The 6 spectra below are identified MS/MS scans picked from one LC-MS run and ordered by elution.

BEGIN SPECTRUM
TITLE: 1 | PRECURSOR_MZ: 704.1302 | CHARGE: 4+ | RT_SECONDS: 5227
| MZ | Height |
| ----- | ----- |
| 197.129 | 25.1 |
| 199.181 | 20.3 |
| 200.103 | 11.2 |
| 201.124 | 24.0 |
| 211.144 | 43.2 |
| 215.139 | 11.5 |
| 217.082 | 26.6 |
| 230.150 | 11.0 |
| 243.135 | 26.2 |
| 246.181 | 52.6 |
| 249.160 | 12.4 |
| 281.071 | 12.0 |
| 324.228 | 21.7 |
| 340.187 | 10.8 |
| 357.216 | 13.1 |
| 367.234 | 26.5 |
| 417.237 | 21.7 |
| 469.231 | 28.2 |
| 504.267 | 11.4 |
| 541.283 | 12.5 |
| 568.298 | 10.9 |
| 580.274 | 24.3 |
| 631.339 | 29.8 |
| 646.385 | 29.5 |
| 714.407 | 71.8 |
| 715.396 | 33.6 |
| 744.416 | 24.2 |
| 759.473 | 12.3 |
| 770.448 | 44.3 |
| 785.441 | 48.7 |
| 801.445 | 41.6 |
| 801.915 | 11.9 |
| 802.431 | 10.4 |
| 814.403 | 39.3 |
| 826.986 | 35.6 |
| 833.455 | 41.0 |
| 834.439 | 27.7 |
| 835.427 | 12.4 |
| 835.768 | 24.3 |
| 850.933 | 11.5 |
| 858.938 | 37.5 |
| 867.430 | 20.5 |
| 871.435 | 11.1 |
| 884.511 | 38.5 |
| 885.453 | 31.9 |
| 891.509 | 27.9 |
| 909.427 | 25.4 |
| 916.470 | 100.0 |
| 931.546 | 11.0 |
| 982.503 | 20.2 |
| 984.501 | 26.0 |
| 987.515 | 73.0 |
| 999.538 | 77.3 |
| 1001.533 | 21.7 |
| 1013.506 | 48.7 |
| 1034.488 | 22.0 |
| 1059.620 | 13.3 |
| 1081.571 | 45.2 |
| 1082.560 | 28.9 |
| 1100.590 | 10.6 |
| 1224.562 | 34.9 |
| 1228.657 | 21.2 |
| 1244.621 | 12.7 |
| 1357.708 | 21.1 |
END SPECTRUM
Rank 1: VPILFSHSEAVYIETKDVAPIEEVK [0.90]
Molecular formula: C130H205N29O40
Assignments:
y2 246.18
y4 504.27
y6 714.41
y7 785.44
y8 884.51
y9 999.54
y12 1357.71
y22 3+ 835.43
b2 197.13
b10 1081.57
b10 2+ 541.28
y3-H2O 357.22
y9-NH3 982.50
y18-H2O 2+ 1001.53
int PIL 324.23
int PIE 340.19
int PIEE 469.23
int PIEEV 568.30
y22 3+ 13C 835.77

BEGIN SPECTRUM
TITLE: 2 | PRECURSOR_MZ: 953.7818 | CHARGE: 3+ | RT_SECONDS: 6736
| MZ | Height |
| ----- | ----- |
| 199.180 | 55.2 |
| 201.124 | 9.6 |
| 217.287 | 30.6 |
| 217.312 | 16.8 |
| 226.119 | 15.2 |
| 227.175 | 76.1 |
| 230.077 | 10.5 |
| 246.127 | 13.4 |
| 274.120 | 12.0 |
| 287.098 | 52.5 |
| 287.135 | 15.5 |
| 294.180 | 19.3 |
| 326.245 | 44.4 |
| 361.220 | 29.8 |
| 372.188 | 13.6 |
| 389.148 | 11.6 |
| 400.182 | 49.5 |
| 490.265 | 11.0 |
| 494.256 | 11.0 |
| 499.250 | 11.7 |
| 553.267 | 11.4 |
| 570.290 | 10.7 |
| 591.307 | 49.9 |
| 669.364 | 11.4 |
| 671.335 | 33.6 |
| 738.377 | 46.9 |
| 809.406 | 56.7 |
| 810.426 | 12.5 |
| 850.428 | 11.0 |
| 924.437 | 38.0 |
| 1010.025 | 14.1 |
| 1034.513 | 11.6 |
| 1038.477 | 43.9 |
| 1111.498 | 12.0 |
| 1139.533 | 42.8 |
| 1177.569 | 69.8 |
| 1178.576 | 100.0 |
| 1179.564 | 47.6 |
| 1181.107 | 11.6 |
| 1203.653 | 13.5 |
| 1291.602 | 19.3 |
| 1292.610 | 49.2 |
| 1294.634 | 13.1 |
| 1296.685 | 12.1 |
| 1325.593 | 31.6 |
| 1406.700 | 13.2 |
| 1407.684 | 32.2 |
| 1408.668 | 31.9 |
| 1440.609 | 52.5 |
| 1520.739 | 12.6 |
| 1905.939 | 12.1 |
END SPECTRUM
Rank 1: LIVLYDSNDIC(+57.02)LDGETNDAFTESVR [0.99]
Molecular formula: C122H191N31O46S
Assignments:
y3 361.22
y4 490.27
y5 591.31
y6 738.38
y7 809.41
y8 924.44
y9 1038.48
y10 1139.53
y12 1325.59
y13 1440.61
b2 227.18
b3 326.25
a2 199.18
int ND 230.08
int IC(+57.02)-CO 246.13
int IC(+57.02) 274.12
int DIC(+57.02) 389.15

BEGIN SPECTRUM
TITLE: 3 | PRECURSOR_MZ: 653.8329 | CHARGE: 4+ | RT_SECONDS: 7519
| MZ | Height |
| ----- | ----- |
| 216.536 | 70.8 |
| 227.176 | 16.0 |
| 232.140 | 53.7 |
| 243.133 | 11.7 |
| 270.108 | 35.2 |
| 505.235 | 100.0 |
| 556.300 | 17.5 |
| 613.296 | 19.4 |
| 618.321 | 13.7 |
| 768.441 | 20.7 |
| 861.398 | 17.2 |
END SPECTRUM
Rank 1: ILAEELVPGDVMLIEEGDAISADGR [0.90]
Molecular formula: C112H186N28O41S
Assignments:
y2 232.14
y5 505.24
y6 618.32
y9 861.40
b2 227.18
b5 556.30
b7 768.44
int EL 243.13
int PGD 270.11

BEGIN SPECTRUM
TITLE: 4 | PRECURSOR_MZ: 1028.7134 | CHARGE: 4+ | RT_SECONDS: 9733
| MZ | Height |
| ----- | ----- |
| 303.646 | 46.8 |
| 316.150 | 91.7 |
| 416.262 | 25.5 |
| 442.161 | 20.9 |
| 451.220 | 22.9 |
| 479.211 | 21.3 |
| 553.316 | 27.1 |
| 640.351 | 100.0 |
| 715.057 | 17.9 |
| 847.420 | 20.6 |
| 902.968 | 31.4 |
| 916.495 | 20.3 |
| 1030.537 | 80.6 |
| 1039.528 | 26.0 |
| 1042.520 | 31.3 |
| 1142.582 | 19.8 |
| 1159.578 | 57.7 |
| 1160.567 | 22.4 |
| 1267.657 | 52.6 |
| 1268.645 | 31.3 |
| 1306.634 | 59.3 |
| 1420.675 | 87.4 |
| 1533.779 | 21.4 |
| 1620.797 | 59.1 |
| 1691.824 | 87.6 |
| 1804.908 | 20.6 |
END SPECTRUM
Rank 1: SLDYYQDFYDSFGNNAEFMIASLNFENYLSHLQR [0.90]
Molecular formula: C187H259N45O59S
Assignments:
y3 416.26
y4 553.32
y5 640.35
y7 916.50
y8 1030.54
y9 1159.58
y10 1306.63
y11 1420.68
y12 1533.78
y13 1620.80
y14 1691.82
y15 1804.91
y15 2+ 902.97
b3 316.15
b4 479.21
a4 451.22
int DYY 442.16

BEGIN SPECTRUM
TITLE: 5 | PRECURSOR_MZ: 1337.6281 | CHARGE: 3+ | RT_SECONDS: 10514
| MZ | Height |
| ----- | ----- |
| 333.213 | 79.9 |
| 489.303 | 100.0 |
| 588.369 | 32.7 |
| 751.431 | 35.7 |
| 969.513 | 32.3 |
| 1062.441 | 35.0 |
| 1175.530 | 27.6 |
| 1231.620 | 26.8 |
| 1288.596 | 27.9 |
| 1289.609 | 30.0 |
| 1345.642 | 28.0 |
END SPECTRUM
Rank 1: AKEAFDDNGNIINQGTVDFLETC(+57.02)LDNFMSYVGVVSK [0.90]
Molecular formula: C175H268N44O60S2
Assignments:
y3 333.21
y5 489.30
y6 588.37
y7 751.43
y9 969.51
y12 1345.64
b10 1062.44
b11 1175.53
b12 1288.60
b12 13C 1289.61

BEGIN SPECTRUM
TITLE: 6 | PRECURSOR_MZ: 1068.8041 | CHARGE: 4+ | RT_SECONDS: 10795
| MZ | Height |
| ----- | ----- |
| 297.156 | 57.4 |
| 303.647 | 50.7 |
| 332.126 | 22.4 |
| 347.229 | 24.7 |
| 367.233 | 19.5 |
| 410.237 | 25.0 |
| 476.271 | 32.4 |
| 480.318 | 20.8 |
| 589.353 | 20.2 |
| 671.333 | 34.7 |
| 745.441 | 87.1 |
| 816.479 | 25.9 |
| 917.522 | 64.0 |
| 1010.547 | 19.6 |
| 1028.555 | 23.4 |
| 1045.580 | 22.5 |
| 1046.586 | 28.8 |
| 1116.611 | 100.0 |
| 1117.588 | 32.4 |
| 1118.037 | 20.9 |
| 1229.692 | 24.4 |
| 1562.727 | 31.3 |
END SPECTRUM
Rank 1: NVTINEPFFNGHFPQYPVMPGVLIMEALAQTAGVLELSK [0.90]
Molecular formula: C197H303N47O55S2
Assignments:
y3 347.23
y4 476.27
y5 589.35
y7 745.44
y8 816.48
y9 917.52
y10 1045.58
y11 1116.61
y12 1229.69
b6 671.33
y10-NH3 1028.56
b3-H2O 297.16
b4-H2O 410.24
int MEA 332.13
int PGVL 367.23
int PGVLI 480.32
y10 13C 1046.59

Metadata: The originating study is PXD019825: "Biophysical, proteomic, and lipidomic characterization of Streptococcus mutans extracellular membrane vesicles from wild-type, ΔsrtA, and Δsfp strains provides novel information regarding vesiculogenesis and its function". Material from Streptococcus mutans serotype C was analysed. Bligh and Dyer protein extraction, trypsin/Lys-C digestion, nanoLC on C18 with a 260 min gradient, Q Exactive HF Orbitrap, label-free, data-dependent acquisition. Digestion was done with trypsin. Acquired on Q Exactive HF.